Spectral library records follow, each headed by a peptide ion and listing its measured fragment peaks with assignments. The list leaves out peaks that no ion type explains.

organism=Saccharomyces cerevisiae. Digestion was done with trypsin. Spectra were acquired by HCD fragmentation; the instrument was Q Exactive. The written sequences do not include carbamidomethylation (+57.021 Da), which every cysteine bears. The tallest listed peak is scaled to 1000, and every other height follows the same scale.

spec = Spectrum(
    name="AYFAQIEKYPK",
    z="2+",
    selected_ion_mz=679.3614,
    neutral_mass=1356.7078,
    m_z=np.array([120.08,129.10,130.09,136.08,147.11,191.12,200.10,207.11,219.11,226.15,235.11,240.13,244.16,258.14,283.14,311.14,347.17,371.19,382.18,407.23,453.21,460.25,488.78,534.29,535.32,562.31,643.84,664.36,777.45,888.48,905.51,976.54,1114.55,1123.61]),
    y=np.array([624,326,99,794,200,98,379,1000,138,219,739,57,668,44,57,49,191,49,396,237,120,53,122,161,275,121,98,195,319,106,219,422,107,301]),
    ion=["Imm-F","y1-H2O","y1-NH3","Imm-Y","y1","FA-CO internal","AQ internal","a2","FA internal","y2-H2O","b2","EK-H2O internal","y2","EK internal","YF-CO internal","YF internal","FAQ internal","QIE internal","b3","y3","b4","FAQI internal","y8++","IEKY internal","y4","y9++","y10++","y5","y6","y7-NH3","y7","y8","b9","y9"]
)
Probability: 99%

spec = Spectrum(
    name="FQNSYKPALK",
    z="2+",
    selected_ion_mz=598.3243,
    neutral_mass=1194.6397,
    m_z=np.array([120.08,129.10,130.09,136.08,141.10,147.11,169.10,174.09,202.08,242.19,243.11,248.14,259.11,260.20,276.13,282.18,292.16,331.23,347.13,365.14,373.15,390.18,403.74,410.27,428.29,460.76,477.21,515.79,516.28,524.79,556.38,589.81,719.44,806.47,902.50,903.49,920.52,936.46]),
    y=np.array([1000,199,124,122,30,171,89,11,38,36,27,36,186,123,424,111,52,37,35,78,34,49,23,134,695,44,25,109,172,40,90,24,83,144,37,103,494,30]),
    ion=["Imm-F","y1-H2O","y1-NH3","Imm-Y","PA-CO internal","y1","PA internal","NS-CO internal","NS internal","y2-H2O","QN internal","a2","b2-NH3","y2","b2","PAL internal","YK internal","y3","NSY-H2O internal","NSY internal","b3-NH3","b3","y7++","y4-H2O","y4","y8++","b4","y9-H2O++","y9-NH3++","y9++","y5","p-NH3++","y6","y7","y8-H2O","y8-NH3","y8","b8"]
)
Probability: 90%

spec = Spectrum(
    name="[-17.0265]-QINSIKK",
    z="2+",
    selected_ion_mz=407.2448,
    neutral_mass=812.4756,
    m_z=np.array([129.10,130.09,147.11,174.09,184.07,197.13,202.08,225.12,228.13,242.19,257.20,258.18,275.21,286.18,286.67,295.19,297.16,311.17,315.17,339.17,388.29,398.20,398.73,426.20,457.31,475.32,572.34,589.36]),
    y=np.array([586,156,229,35,27,1000,76,112,28,75,88,56,328,18,35,115,20,25,61,189,90,24,66,107,19,352,154,293]),
    ion=["y1-H2O","y1-NH3","y1","NS-CO internal","NS-H2O internal","a2","NS internal","b2","IN internal","IK internal","y2-H2O","y2-NH3","y2","y5-H2O++","y5-NH3++","y5++","INS-H2O internal","a3","INS internal","b3","y3","a4","p-NH3++","b4","y4-H2O","y4","y5-NH3","y5"]
)
Probability: 99%